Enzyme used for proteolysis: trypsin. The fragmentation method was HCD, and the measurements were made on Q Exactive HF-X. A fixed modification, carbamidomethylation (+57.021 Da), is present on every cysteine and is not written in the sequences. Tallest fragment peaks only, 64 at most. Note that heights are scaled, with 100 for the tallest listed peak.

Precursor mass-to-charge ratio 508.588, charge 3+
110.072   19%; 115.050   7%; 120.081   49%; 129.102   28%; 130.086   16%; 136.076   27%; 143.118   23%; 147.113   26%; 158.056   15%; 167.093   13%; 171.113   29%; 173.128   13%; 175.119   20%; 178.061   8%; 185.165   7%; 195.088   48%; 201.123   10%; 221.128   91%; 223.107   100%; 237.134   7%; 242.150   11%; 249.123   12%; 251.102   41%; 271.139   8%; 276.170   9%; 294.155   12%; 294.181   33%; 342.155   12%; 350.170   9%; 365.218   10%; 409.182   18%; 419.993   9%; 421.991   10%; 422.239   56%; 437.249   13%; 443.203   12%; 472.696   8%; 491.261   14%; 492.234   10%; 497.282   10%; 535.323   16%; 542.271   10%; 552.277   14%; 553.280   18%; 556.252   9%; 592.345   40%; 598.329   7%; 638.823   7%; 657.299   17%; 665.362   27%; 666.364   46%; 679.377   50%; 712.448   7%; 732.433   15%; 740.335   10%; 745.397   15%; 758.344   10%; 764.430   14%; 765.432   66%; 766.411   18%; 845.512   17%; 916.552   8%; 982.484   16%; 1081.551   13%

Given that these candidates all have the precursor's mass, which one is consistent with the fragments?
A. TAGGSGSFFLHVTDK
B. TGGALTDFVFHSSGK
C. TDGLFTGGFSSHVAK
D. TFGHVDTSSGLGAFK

Select D (TFGHVDTSSGLGAFK).

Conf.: 99%
Annotated peaks: {"a2": 221.128, "y4": 422.239, "y7": 679.377, "immonium F": 120.081, "y6": 592.345, "y2": 294.181, "y1-H2O": 129.102, "y1": 147.113, "immonium H": 110.072, "y8": 766.411, "internal GHVD": 409.182, "b6": 657.299, "y10": 982.484, "y5": 535.323, "y1-NH3": 130.086, "y11": 1081.551, "b2": 249.123, "internal GHV": 294.155, "b4": 443.203, "internal FGH": 342.155, "internal LGA": 242.150, "b5": 542.271, "y3": 365.218, "b7-H2O": 740.335, "b7": 758.344, "y2-H2O": 276.170}
Further peaks fit a co-eluting peptide: SYVLDVYR (2+, m/z 507.77): y1 175.119, b2 251.102, b3 350.170, y3 437.249, y4 552.277, y5 665.362, y6 764.430